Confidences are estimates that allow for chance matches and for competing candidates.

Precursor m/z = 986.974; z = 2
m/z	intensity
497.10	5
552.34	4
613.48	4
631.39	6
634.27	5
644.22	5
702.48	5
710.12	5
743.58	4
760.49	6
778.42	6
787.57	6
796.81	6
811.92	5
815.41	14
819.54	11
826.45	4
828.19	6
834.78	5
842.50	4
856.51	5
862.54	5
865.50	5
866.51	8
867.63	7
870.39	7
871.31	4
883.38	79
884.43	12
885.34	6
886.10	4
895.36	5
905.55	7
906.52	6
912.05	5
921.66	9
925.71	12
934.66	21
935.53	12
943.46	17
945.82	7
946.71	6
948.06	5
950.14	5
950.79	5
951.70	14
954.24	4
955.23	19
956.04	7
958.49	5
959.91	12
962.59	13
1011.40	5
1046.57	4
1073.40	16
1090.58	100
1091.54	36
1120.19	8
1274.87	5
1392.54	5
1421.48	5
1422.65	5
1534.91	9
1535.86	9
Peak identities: 552.34 (y5+), 883.38 (y8+), 1011.40 (y9+), 631.39 (b5+), 815.41 (b7+), 962.59 (b8+), 1090.58 (b9+), 1534.91 (b13+), 934.66 (b16++), 884.43 (y8+ M+1), 1091.54 (b9+ M+1), 1535.86 (b13+ M+1)
Peptide call: FRTPEALFQPSFLGM[+15.9949]ES, probability 99%
Mods: oxidation on M15
Explained intensity: 47%
Bonds covered: 7 of 16
Organism: Drosophila melanogaster
Observed mass: 1971.933 Da
Cleavage: one end was not made by the enzyme
Stretches of unproven order: F1-E5, A6-L7, P10-F12, G14-E16

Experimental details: The analysed material came from Drosophila melanogaster. Sample conditions: material: brain (adult neurons); genotype: elavGS-driven polyPR (90-100 repeats) with GSTAP tag; treatment: bait: polyPR; extract: tandem affinity purification (GSTAP). Digested with trypsin. Which instrument and fragmentation? LTQ Orbitrap Velos and CID. Fragment masses are of low resolution, good to about 0.5 m/z.